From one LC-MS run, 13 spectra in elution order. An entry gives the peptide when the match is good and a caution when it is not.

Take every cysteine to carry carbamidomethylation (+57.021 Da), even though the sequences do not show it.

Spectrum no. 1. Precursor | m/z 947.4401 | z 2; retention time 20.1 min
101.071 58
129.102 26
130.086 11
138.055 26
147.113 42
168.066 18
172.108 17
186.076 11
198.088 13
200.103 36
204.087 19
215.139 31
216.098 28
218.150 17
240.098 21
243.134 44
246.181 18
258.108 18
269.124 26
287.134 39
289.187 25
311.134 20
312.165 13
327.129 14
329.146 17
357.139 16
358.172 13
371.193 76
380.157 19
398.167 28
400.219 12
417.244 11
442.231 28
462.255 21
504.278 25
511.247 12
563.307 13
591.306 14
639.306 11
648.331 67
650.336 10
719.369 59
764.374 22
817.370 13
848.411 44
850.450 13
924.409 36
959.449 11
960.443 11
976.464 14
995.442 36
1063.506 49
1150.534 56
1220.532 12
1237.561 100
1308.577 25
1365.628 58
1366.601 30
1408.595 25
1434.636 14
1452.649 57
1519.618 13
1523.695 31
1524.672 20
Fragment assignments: 101.071 = imm(Q), 129.102 = y1-18, 130.086 = y1-17, 147.113 = y1, 198.088 = int(SQ-18), 215.139 = a2, 216.098 = int(SQ), 218.150 = y2, 240.098 = int(EQ-18), 243.134 = b2, 258.108 = int(EQ), 289.187 = y3, 311.134 = int(EQA-18), 329.146 = int(EQA), 371.193 = b3, 400.219 = y4-17, 417.244 = y4, 442.231 = b4, 504.278 = y5, 511.247 = b5-18, 591.306 = y6, 639.306 = b7-18, 648.331 = y7, 719.369 = y8, 817.370 = y18-18^2+, 848.411 = y9, 959.449 = y10-17, 976.464 = y10, 1063.506 = y11, 1150.534 = y12, 1220.532 = y13-17, 1237.561 = y13, 1365.628 = y15, 1434.636 = y16-18, 1452.649 = y16, 1523.695 = y17
Likeliest peptide: LEQASGASSSQEAGSSQAAK [firm, 99%]
Probably co-isolated: AAGSAQGNNQACNSTSEVK [z=2] - 200.103 = b3, 246.181 = y2, 287.134 = b4, 358.172 = b5, 462.255 = y4, 563.307 = y5, 650.336 = y6, 764.374 = y7, 924.409 = y8, 995.442 = y9, 1519.618 = b16

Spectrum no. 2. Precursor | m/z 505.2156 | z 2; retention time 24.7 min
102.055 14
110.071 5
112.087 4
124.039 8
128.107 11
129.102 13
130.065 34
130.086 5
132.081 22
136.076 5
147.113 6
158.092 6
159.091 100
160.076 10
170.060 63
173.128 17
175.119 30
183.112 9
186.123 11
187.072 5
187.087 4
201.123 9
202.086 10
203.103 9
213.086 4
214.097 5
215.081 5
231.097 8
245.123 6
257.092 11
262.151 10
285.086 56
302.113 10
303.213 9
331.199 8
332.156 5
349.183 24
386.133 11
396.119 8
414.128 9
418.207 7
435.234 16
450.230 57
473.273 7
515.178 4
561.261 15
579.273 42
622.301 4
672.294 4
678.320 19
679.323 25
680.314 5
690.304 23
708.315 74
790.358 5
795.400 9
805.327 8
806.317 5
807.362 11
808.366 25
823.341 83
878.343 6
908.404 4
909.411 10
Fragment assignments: 102.055 = imm(E), 112.087 = imm(R-17), 158.092 = y1-17, 159.091 = imm(W), 175.119 = y1, 203.103 = int(ET-28), 213.086 = int(ET-18), 231.097 = int(ET), 245.123 = y2-17, 262.151 = y2, 302.113 = b2, 332.156 = y3-17, 349.183 = y3, 450.230 = y4, 561.261 = y5-18, 579.273 = y5, 690.304 = y6-18, 708.315 = y6, 805.327 = y7-18, 806.317 = y7-17, 823.341 = y7
Likeliest peptide: WDEETSSR [firm, 99%]
Probably co-isolated: VTEGGEPYR [z=2] - 201.123 = b2, 435.234 = y3, 678.320 = y6, 807.362 = y7, 908.404 = y8

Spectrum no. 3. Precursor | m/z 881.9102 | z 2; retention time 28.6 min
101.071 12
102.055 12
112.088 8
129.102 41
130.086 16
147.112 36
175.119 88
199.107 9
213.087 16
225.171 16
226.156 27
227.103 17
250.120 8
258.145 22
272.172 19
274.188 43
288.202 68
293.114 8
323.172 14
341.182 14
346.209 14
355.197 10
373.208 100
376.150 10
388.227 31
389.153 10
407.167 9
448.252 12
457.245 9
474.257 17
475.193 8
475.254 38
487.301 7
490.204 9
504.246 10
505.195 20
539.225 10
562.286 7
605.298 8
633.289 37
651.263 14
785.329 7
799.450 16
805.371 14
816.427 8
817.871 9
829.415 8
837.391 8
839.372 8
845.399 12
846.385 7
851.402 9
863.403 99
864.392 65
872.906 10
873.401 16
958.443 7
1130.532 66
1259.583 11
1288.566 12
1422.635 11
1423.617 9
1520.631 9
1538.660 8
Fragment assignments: 101.071 = imm(Q), 102.055 = imm(E), 129.102 = y1-18, 130.086 = y1-17, 147.112 = y1, 226.156 = b2, 258.145 = y2-17, 323.172 = b3-18, 341.182 = b3, 346.209 = y3, 376.150 = int(PDY), 457.245 = y4-18, 475.254 = y4, 504.246 = b4, 505.195 = int(PDYE), 605.298 = a5, 633.289 = b5, 805.371 = y7, 817.871 = y14^2+, 829.415 = b7, 872.906 = parent-18^2+, 873.401 = parent-17^2+, 958.443 = b8, 1130.532 = y10, 1259.583 = y11, 1288.566 = b11, 1422.635 = y12, 1520.631 = y13-17
Likeliest peptide: KPDYEPVENTDEAQK [firm, 99%]

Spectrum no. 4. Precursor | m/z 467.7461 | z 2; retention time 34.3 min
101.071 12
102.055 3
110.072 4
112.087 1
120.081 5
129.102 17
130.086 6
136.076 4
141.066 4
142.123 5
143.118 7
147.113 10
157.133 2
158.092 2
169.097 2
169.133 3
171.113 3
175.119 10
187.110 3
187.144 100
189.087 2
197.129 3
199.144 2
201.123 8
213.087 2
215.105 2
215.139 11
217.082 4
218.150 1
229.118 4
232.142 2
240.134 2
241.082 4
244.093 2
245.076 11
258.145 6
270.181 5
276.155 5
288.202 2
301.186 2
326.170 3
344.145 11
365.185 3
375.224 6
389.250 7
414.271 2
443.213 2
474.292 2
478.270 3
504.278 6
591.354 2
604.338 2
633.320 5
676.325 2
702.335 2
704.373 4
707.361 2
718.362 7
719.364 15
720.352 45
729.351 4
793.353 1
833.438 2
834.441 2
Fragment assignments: 102.055 = imm(E), 112.087 = imm(R-17), 158.092 = y1-17, 175.119 = y1, 187.144 = a2, 189.087 = int(SE-28), 197.129 = b2-18, 201.123 = int(IS), 215.139 = b2, 217.082 = int(SE), 245.076 = int(ED), 288.202 = y2, 389.250 = y3, 504.278 = y4, 633.320 = y5, 702.335 = y6-18, 720.352 = y6, 833.438 = y7, 834.441 = y7 13C
Likeliest peptide: TISEDTIR [fair, 65%] or TLSEDTIR [speculative, 30%]

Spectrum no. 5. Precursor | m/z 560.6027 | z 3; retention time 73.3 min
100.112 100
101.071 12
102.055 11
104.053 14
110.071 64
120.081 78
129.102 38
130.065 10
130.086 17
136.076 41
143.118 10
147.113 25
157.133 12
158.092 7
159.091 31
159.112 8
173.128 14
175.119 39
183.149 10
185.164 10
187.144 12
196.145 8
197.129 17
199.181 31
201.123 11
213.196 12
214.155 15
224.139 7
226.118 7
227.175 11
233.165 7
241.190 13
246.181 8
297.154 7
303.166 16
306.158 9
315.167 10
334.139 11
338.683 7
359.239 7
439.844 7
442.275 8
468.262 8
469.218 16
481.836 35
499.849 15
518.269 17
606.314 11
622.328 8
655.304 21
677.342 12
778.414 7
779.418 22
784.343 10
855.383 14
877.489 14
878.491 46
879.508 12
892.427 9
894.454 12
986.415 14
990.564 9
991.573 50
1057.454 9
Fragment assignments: 101.071 = a1, 102.055 = imm(E), 104.053 = imm(M), 110.071 = imm(H), 136.076 = imm(Y), 158.092 = y1-17, 159.091 = imm(W), 175.119 = y1, 214.155 = a2, 224.139 = b2-18, 303.166 = b5-18^2+, 306.158 = y2, 338.683 = b6-18^2+, 468.262 = b4-18, 469.218 = y3, 606.314 = b5-17, 655.304 = y4, 677.342 = b6-17, 784.343 = y5, 855.383 = y6, 986.415 = y7, 1057.454 = y8
Likeliest peptide: QLIMHAMAEWYMR [firm, 99%]

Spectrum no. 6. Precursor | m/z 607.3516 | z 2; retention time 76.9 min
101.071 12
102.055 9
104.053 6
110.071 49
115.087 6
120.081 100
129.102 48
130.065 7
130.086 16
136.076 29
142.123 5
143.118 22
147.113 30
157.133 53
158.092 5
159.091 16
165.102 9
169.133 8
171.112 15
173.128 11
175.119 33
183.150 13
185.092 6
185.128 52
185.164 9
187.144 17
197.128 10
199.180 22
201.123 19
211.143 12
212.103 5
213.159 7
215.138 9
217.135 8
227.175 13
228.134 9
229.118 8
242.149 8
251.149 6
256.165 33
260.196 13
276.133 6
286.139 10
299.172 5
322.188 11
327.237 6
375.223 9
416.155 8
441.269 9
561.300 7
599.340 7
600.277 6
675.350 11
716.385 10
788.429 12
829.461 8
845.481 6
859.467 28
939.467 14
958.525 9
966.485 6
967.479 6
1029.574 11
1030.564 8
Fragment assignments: 129.102 = y1-18, 130.086 = y1-17, 147.113 = y1, 157.133 = a2, 159.091 = imm(W), 185.128 = b2, 242.149 = int(AVA), 256.165 = b3, 260.196 = y2, 299.172 = int(ALN), 375.223 = y3, 416.155 = int(NWD), 561.300 = y4, 675.350 = y5, 788.429 = y6, 859.467 = y7, 1029.574 = y9
Likeliest peptide: ALAVALNWDIK [firm, 99%]

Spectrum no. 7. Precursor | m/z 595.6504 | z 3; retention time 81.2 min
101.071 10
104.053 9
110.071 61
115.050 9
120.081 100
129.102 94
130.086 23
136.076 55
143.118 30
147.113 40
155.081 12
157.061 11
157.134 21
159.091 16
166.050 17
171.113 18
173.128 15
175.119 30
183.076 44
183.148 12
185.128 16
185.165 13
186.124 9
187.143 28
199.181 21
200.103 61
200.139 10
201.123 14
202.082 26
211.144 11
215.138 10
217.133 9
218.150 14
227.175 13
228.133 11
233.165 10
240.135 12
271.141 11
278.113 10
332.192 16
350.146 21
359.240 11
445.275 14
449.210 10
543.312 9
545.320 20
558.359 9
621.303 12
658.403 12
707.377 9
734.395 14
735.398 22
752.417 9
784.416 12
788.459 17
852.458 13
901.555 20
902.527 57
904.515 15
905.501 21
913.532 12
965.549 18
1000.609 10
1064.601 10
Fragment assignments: 101.071 = imm(Q), 104.053 = imm(M), 110.071 = imm(H), 120.081 = imm(F), 129.102 = y1-18, 130.086 = y1-17, 147.113 = y1, 183.076 = b2-17, 200.103 = b2, 200.139 = y2-18, 201.123 = y2-17, 218.150 = y2, 271.141 = b3, 332.192 = y3, 350.146 = int(PDH), 445.275 = y4, 558.359 = y5, 707.377 = y12^2+, 852.458 = y7, 901.555 = y8-64, 965.549 = y8, 1064.601 = y9
Likeliest peptide: AQATPDHVLFM[Oxidation]LLNAK [firm, 99%]

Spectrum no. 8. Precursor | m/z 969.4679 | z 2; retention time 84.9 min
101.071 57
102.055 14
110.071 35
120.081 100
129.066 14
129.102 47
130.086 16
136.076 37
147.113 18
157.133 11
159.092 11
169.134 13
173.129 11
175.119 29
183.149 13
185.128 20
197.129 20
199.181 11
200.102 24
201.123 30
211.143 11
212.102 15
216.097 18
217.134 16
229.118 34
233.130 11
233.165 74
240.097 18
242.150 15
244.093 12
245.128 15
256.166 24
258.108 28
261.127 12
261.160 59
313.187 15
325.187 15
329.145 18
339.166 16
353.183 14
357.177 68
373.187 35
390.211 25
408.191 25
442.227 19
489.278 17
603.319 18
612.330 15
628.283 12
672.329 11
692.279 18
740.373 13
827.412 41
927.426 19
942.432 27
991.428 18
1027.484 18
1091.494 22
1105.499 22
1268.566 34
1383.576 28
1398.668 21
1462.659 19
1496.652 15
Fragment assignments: 101.071 = imm(Q), 102.055 = imm(E), 120.081 = imm(F), 129.102 = y1-18, 130.086 = y1-17, 136.076 = imm(Y), 147.113 = y1, 233.165 = a2, 261.127 = y2-17, 261.160 = b2, 408.191 = b3, 1027.484 = y8
Likeliest peptide: FIM[Oxidation]LYQVTEVYEQMK [good, 85%]

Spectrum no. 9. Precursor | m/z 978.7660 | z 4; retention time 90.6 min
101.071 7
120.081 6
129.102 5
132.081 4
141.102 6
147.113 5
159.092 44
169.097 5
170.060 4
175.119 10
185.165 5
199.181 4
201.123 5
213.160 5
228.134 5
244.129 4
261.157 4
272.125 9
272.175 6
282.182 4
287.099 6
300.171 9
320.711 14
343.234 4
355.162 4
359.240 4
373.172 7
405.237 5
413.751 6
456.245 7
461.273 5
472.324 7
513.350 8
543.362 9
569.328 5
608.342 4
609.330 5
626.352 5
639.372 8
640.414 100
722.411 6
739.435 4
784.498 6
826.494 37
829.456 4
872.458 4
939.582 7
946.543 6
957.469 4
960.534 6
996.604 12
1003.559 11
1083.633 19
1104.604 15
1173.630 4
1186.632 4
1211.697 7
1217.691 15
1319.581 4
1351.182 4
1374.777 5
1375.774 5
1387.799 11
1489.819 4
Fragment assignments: 101.071 = imm(Q), 141.102 = int(PA-28), 159.092 = imm(W), 169.097 = int(PA), 175.119 = y1, 185.165 = int(LV-28), 201.123 = int(VT), 213.160 = int(LV), 228.134 = int(VQ), 244.129 = a3, 272.125 = b3, 272.175 = int(LW-28), 282.182 = int(PAL), 300.171 = int(LW), 320.711 = y6^2+, 355.162 = b4-18, 359.240 = y3, 373.172 = b4, 405.237 = y7-17^2+, 413.751 = y7^2+, 472.324 = y4, 543.362 = y5, 640.414 = y6, 826.494 = y7, 939.582 = y8, 996.604 = y9, 1083.633 = y10, 1211.697 = y11, 1351.182 = b25^2+
Likeliest peptide: GDVTDTEQLAQEM[Oxidation]LIISHHPSLVAVQSGLWPALLAR [good, 90%]

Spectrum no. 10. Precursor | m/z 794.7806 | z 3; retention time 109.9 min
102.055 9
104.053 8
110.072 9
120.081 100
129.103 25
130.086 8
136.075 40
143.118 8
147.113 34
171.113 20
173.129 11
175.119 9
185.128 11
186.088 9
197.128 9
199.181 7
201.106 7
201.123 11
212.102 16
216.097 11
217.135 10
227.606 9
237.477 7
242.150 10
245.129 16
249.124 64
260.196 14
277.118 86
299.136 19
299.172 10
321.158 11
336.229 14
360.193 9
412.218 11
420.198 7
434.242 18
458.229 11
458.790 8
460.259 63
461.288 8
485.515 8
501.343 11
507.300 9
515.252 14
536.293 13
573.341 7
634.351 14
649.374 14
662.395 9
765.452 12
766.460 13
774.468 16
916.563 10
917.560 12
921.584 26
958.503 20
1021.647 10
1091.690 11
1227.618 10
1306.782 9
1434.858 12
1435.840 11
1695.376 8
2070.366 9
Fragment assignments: 102.055 = imm(E), 110.072 = imm(H), 120.081 = imm(F), 129.103 = y1-18, 130.086 = y1-17, 147.113 = y1, 242.150 = int(AAV), 249.124 = a2, 260.196 = y2, 277.118 = b2, 299.136 = int(PNS), 299.172 = int(QAV), 412.218 = int(PNSL), 501.343 = y5, 765.452 = y15-18^2+, 774.468 = y15^2+, 921.584 = y9, 1091.690 = y11, 1306.782 = y13, 1434.858 = y14
Likeliest peptide: FEFPNSLIQSQAVGHLIAAVLK [good, 90%]

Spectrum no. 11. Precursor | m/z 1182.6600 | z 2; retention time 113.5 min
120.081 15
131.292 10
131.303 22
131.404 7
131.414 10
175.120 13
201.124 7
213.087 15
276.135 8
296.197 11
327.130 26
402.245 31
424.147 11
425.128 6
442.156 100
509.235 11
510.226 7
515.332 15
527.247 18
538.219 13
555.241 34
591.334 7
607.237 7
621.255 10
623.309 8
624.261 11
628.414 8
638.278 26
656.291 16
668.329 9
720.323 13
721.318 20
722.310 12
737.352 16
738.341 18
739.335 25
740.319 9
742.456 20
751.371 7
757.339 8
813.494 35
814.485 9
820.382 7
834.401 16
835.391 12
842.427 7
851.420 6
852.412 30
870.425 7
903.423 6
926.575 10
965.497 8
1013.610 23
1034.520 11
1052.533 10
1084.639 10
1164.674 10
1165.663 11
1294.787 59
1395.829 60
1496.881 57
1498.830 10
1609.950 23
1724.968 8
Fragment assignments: 175.120 = y1, 201.124 = b2, 213.087 = int(PD), 296.197 = b3-18, 327.130 = int(PDN), 402.245 = y3, 442.156 = int(PDND), 515.332 = y4, 555.241 = int(PDNDL), 623.309 = b6-17, 628.414 = y5, 656.291 = int(PDNDLT), 737.352 = b7-18, 742.456 = y6, 813.494 = y7, 851.420 = b8-17, 926.575 = y8, 1013.610 = y9, 1052.533 = b10-18, 1084.639 = y10, 1164.674 = y11-17, 1294.787 = y12, 1395.829 = y13, 1496.881 = y14, 1609.950 = y15
Likeliest peptide: LSLPDNDLTTLPASIANLINLR [firm, 99%]

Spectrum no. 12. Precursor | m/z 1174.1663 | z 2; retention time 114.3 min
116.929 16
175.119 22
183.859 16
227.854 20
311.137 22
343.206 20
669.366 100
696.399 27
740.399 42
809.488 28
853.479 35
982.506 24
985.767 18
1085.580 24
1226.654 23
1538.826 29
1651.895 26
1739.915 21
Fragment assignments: 175.119 = y1, 343.206 = y3, 669.366 = y7, 696.399 = b8, 740.399 = y8, 809.488 = b9, 853.479 = y9, 982.506 = y10, 1226.654 = y12, 1538.826 = y15, 1651.895 = y16
Likeliest peptide: ALLAGQAALLQALMELAPASAPAR [good, 90%]

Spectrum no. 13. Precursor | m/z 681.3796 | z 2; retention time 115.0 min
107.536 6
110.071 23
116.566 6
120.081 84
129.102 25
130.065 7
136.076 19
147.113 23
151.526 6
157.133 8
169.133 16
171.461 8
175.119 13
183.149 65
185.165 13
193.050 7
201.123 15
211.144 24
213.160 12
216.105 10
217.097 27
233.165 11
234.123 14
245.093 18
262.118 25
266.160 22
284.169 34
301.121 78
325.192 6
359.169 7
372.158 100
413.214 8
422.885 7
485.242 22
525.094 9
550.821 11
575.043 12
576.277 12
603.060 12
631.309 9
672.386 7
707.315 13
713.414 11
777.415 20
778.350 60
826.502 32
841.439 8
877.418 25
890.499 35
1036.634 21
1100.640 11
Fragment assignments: 120.081 = imm(F), 129.102 = y1-18, 147.113 = y1, 234.123 = a2, 245.093 = b2-17, 262.118 = b2, 359.169 = b3, 550.821 = y10^2+, 713.414 = y7-64, 777.415 = y7, 826.502 = y8-64, 890.499 = y8, 1036.634 = y10-64, 1100.640 = y10
Likeliest peptide: FNPILDM[Oxidation]LAALK [good, 90%]

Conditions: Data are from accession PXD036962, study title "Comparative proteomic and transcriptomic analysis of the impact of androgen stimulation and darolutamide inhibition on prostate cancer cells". Sample: Homo sapiens. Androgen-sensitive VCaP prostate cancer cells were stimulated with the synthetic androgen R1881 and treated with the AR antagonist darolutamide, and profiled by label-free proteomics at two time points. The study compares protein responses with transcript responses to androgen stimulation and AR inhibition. Sample details: strain: VCaP; material: prostate cancer cell line. Digest: trypsin. Instrument and fragmentation method: Q Exactive Plus, HCD.